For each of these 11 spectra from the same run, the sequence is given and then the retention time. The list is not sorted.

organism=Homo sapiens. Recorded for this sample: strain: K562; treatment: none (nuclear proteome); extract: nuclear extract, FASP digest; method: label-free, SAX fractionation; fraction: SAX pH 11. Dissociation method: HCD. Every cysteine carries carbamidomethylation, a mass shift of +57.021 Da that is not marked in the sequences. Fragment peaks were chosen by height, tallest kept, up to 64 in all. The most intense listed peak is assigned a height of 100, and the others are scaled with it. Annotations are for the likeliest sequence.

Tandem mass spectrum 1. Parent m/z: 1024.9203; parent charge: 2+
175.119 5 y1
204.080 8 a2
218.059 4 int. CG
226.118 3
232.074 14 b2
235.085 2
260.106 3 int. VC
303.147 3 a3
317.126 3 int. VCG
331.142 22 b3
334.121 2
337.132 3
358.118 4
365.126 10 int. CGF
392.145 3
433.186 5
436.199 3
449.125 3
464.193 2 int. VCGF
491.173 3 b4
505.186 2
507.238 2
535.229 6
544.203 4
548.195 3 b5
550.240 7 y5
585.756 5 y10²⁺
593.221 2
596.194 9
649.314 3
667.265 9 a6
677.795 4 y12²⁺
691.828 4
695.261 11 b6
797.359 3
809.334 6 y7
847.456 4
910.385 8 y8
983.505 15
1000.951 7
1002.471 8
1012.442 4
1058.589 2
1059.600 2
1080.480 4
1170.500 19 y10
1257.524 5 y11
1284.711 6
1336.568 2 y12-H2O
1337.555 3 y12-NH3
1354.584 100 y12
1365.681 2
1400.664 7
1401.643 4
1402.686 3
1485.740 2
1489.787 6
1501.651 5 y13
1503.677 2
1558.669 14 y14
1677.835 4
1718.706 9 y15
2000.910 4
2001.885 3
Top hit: CAVCGFPSPYTCVSCGAR (confidence 99%)
Elution time: 175.9 minutes

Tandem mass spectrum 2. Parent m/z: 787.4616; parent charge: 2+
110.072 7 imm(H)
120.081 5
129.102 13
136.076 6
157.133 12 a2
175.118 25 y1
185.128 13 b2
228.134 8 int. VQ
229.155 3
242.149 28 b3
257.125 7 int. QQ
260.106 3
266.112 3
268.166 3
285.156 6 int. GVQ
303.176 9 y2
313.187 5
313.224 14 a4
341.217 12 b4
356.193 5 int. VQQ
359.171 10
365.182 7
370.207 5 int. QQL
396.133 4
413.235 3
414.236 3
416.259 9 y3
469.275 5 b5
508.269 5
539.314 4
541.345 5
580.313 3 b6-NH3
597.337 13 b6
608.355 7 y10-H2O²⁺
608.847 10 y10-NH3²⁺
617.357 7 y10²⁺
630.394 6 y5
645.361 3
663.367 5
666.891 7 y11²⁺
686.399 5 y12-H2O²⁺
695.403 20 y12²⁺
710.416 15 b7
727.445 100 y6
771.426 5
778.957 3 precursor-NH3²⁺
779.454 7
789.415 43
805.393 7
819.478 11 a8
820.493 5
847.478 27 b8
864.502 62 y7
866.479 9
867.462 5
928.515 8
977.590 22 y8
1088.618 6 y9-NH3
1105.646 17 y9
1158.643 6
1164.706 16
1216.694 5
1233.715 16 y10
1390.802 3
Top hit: AIGVQQLHPTLIQR (confidence 99%)
Elution time: 142.8 minutes

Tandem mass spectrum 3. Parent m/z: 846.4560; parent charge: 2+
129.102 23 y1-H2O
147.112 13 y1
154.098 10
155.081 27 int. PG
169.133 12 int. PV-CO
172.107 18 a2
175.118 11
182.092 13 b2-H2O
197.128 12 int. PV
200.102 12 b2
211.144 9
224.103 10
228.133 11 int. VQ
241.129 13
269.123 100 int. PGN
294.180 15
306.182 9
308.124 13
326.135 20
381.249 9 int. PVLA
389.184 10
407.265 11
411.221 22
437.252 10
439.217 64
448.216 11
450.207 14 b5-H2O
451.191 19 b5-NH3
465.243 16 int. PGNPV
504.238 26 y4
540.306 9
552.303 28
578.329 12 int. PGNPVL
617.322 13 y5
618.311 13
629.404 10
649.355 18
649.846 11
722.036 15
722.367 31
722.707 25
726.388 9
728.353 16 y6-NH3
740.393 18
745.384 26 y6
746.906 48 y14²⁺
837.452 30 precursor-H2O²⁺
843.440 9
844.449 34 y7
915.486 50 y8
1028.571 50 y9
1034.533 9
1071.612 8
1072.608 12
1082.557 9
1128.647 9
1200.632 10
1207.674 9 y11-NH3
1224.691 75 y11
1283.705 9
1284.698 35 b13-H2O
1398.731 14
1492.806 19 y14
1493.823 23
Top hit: QAPGNPVLAVQINQDK (confidence 99%)
Elution time: 147.9 minutes

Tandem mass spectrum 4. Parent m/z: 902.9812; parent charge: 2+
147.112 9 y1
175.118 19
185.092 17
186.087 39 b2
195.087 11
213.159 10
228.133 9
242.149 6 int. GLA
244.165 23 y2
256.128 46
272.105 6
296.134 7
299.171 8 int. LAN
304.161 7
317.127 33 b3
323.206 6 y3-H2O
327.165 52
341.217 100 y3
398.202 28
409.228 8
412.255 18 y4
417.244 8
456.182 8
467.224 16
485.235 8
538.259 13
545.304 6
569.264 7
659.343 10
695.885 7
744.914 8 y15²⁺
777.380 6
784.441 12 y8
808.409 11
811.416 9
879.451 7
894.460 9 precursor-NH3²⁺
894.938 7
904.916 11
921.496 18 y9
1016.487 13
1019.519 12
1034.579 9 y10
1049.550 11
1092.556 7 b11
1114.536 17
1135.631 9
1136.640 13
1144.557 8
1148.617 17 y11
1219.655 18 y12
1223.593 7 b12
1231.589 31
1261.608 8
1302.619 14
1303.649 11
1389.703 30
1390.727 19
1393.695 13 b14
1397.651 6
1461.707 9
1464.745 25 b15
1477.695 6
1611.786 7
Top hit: ANMVGLANLHAMGIAPPK (confidence 99%)
Elution time: 218.5 minutes

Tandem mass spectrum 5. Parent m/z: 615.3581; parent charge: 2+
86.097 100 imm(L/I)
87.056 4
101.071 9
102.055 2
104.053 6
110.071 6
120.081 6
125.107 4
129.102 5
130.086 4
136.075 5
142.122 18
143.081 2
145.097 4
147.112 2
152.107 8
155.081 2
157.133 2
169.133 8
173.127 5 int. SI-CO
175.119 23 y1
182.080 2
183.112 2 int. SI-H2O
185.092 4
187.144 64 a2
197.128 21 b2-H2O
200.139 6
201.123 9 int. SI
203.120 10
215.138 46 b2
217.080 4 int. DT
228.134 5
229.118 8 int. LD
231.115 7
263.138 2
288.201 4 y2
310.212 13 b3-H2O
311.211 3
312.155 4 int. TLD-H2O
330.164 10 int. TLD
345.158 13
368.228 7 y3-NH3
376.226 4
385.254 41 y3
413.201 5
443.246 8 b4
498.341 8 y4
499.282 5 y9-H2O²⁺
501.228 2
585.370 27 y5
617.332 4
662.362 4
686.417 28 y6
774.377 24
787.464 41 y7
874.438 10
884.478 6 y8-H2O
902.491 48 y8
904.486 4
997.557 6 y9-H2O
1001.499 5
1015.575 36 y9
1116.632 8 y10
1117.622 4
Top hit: LTLDTTSIPLR (confidence 99%)
Elution time: 193.9 minutes

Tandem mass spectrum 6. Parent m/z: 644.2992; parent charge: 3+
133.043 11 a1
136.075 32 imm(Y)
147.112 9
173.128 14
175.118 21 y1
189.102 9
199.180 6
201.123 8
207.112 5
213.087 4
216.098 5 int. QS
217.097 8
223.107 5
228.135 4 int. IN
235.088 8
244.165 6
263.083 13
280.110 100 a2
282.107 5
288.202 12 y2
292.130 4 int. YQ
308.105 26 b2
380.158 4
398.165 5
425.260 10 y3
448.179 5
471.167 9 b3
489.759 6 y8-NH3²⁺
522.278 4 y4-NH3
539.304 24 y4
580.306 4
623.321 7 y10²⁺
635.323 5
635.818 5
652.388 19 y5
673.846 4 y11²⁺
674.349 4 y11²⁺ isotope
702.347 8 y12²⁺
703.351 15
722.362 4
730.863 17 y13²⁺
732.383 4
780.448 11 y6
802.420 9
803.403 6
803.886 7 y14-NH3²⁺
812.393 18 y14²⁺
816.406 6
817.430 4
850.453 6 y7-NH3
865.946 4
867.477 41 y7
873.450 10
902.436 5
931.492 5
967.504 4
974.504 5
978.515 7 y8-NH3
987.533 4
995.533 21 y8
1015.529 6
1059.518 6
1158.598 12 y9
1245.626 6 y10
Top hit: CFYGGTSYQSQINHIR (confidence 99%)
Elution time: 130.2 minutes

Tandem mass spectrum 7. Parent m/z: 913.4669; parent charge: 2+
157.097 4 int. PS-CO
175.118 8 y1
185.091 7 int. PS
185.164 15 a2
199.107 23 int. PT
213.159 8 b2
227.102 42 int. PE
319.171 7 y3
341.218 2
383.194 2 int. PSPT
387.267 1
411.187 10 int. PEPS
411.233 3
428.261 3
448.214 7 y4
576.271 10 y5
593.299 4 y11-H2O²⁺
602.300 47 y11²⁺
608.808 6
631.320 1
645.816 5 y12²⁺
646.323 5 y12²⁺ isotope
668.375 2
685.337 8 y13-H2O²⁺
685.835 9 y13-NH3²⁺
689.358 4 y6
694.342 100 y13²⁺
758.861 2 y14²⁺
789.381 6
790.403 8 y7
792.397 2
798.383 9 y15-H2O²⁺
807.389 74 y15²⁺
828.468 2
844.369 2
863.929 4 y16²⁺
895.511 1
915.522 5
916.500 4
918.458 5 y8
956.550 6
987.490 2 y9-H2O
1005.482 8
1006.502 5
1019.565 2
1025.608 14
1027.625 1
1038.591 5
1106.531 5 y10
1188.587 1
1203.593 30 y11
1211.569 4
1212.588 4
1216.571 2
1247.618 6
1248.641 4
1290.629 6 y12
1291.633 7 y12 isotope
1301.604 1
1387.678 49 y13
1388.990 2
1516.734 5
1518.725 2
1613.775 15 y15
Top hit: VIPEPSPTSQTIQEGSR (confidence 99%)
Elution time: 108.0 minutes

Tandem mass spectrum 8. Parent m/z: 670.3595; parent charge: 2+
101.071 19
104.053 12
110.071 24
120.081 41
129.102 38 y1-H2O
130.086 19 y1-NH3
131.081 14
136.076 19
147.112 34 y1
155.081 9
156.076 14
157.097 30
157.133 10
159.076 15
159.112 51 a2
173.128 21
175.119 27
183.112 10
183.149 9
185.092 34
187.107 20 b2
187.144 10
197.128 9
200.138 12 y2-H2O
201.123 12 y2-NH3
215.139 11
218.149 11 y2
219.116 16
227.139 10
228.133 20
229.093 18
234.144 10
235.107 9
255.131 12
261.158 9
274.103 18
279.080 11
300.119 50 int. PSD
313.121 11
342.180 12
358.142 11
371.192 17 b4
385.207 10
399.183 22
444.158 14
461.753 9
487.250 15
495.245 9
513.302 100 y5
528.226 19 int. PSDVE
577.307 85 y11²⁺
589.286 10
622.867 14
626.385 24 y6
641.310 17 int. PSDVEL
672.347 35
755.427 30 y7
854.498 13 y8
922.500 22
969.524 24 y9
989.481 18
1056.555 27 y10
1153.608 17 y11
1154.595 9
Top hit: SVPSDVELPPTAK (confidence 99%)
Elution time: 116.9 minutes

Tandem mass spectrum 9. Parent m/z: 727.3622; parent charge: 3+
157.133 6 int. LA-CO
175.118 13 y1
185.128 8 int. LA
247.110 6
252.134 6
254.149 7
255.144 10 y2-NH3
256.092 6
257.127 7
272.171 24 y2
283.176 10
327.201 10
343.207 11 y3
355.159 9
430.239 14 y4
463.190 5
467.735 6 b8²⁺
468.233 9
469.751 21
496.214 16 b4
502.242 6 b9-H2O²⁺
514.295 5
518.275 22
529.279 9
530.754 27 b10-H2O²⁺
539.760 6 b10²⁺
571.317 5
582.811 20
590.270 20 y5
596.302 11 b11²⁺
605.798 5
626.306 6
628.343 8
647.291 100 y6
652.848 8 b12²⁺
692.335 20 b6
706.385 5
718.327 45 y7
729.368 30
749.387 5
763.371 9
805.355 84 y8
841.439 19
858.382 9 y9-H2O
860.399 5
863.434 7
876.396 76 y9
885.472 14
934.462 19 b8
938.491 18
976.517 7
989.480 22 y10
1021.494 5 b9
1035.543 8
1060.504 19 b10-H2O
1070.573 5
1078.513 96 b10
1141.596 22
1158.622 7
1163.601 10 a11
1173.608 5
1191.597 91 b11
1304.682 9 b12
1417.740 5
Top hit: [Acetyl]-SQTHPVLESGLLASAGCSAPR (confidence 99%)
Elution time: 197.2 minutes

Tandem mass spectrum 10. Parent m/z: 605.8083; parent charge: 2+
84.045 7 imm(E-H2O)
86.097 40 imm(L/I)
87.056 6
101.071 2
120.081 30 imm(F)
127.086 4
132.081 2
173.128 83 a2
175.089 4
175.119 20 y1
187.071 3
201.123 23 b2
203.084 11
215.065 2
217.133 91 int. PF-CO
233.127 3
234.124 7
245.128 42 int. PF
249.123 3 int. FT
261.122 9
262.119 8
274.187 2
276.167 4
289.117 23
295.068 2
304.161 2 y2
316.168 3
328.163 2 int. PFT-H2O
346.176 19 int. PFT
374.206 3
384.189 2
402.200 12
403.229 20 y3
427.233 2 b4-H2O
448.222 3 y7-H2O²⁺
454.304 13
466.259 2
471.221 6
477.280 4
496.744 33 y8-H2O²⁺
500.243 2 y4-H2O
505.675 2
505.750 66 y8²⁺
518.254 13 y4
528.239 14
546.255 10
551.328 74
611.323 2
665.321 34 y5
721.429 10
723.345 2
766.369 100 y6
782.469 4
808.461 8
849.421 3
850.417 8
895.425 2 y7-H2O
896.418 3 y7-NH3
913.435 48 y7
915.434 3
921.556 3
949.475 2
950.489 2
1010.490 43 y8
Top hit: SLPFTFDVER (confidence 99%)
Elution time: 229.1 minutes

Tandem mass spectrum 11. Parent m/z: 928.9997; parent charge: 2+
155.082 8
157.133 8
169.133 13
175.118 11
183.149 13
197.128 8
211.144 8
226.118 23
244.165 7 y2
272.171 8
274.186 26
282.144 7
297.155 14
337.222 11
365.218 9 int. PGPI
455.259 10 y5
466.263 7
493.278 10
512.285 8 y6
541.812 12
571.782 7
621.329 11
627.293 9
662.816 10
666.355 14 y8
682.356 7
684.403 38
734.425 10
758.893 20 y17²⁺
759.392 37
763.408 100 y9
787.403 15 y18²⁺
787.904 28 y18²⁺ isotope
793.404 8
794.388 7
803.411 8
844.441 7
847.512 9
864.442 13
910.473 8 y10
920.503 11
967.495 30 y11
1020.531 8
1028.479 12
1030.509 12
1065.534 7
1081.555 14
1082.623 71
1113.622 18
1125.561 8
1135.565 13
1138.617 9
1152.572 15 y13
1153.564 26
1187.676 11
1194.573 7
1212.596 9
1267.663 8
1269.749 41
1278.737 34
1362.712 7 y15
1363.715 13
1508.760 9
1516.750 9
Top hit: GLLGPGPIANGFPPGGPGGPK (confidence 99%)
Elution time: 235.2 minutes